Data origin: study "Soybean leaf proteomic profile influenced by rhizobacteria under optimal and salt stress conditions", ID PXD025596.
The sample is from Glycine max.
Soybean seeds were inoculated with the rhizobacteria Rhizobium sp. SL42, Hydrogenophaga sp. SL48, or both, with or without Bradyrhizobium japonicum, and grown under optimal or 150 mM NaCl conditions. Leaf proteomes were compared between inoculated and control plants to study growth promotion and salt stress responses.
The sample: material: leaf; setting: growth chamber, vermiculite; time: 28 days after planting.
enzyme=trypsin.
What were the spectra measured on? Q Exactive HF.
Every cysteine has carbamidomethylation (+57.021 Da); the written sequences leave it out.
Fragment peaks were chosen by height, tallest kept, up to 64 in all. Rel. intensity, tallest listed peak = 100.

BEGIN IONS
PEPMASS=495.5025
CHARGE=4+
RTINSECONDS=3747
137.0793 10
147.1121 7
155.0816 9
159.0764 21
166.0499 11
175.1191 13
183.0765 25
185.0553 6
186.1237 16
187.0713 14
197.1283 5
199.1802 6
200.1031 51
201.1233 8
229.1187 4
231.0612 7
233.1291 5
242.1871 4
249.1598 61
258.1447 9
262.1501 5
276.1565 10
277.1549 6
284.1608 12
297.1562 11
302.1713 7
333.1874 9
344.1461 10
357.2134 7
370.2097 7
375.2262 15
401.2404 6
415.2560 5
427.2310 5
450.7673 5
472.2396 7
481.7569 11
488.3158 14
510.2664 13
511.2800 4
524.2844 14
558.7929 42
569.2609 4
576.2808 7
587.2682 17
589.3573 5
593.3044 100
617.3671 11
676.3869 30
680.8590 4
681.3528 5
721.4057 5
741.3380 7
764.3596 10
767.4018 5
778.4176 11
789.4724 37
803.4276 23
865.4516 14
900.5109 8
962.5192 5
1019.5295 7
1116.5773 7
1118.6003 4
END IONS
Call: YIDDLKDPGPSGKPYSAR
Conf.: confident, 99%
PTMs: none
Backbone bonds with an ion: 10 of 17
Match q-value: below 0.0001
Measured neutral mass: 1977.981 Da
Interpreted peaks:
- y1, 175.1191
- a2, 249.1598
- b2, 277.1549
- y5²⁺, 297.1562
- y3, 333.1874
- IDD internal, 344.1461
- DLK internal, 357.2134
- PSGK internal, 370.2097
- DDLK internal, 472.2396
- y9²⁺, 481.7569
- y10²⁺, 510.2664
- PGPSGK internal, 524.2844
- y11²⁺, 558.7929
- y5-NH3, 576.2808
- y5, 593.3044
- y6, 721.4057
- y7, 778.4176
- y8, 865.4516
- y10, 1019.5295
- y11, 1116.5773